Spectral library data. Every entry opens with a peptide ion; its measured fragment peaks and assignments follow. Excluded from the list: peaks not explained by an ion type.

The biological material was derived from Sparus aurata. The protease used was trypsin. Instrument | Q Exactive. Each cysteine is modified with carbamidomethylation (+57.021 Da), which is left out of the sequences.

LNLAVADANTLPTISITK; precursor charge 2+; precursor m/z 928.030
129.102; 34 y(1)-H2O
147.112; 31 y(1)
171.112; 13 internal AV
185.127; 11 internal LA
199.107; 10 internal PT
200.138; 20 a(2)
228.133; 100 b(2)
299.170; 27 internal NLA
341.216; 53 b(3)
398.239; 15 internal NLAV
412.254; 26 b(4)
448.273; 25 y(4)
759.456; 71 y(7)
872.538; 17 y(8)
1087.628; 15 y(10)
1158.671; 13 y(11)
1273.706; 24 y(12)
1344.731; 39 y(13)
1443.798; 18 y(14)
1514.824; 12 y(15)
P(correct): 0.99